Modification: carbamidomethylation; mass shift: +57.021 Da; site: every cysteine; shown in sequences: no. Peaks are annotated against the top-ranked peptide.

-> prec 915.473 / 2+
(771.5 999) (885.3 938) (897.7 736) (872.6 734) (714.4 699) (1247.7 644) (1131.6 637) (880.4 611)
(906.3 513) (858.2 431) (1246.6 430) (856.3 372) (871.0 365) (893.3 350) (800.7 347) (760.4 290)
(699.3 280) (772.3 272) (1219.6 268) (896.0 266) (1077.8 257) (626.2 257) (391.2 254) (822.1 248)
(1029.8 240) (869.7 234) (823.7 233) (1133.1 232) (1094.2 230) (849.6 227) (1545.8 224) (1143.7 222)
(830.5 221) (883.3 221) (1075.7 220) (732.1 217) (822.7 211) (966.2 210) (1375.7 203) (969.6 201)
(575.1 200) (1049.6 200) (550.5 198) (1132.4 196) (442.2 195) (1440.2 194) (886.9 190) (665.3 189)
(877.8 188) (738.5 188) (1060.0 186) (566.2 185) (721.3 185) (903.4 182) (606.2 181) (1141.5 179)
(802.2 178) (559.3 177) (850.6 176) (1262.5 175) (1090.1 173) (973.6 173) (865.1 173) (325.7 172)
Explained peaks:
- y3, 391.2
- y6, 714.4
- y7, 771.5
- y8, 872.6
- y9, 973.6
- y11, 1131.6
- y12, 1246.6
- y13, 1375.7
- y15, 1545.8
- y16++, 830.5
- b7, 699.3
- b6-H2O or y11++, 566.2
- precursor-H2O++, 906.3
- y7 iso1, 772.3
- y11 iso1, 1132.4
First choice: IGNGLEDGTTTGPLIDEK
Certainty: near certain, 99%
Modified residues: none
Formula: C77H128N20O31
Calculated monoisotopic mass: 1828.9054 Da
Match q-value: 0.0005
Residues the ladder does not order: I1-G2, G4-L5, G8-T9, P13-I15, D16-K18

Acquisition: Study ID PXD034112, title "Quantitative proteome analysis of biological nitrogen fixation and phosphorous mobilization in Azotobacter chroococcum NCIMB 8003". Sample conditions: organism: Azotobacter chroococcum; strain: NCIMB 8003; material: cells. The peptides result from digestion with trypsin. Fragmentation by CID; spectra measured on Orbitrap Fusion. Expect fragment mass errors of up to 0.5 m/z.